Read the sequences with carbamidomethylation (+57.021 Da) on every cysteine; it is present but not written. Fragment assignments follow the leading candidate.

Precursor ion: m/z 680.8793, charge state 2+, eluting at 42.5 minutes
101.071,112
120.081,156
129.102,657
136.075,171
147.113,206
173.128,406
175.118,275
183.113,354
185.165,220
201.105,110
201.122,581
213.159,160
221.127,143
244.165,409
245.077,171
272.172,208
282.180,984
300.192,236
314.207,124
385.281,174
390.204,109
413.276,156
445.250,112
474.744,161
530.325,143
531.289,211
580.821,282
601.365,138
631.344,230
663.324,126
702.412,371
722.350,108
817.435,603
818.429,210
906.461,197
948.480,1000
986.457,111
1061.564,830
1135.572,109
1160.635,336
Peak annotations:
- 948.480: y9
- 282.180: b3-18
- 1061.564: y10
- 129.102: y1-18
- 817.435: y8
- 201.122: b2
- 244.165: y2
- 173.128: a2
- 702.412: y7
- 183.113: b2-18
- 1160.635: y11
- 580.821: y11(2+)
- 300.192: b3
- 631.344: y12(2+)
- 185.165: VL-28 internal
- 531.289: y10(2+)
- 147.113: y1
- 385.281: a4
- 474.744: y9(2+)
- 213.159: VL internal
- 413.276: b4
- 530.325: y5
- 601.365: y6
- 314.207: TVL internal
- 445.250: TVLM internal
Peptide call: VTVLMDTATGKPK (99%)
PTMs: none
Elemental formula: C59H105N15O19S
Monoisotopic mass: 1359.7432 Da
Error: +0.6 ppm
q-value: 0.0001
Taxon: Marchantia polymorpha
Observed mass: 1359.744 Da
Residues whose order the peaks leave open: T9-K11

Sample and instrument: The sample comes from Marchantia polymorpha. Experimental condition: run type: fraction series; material: thallus with rhizoids; pooled conditions: Tak-1, Tak-2, Mpfer-1, Mpmri-1; extract: strong cation exchange fractionation; fraction: SCX fraction 7. Protease: trypsin. Setup: Q Exactive Plus, HCD.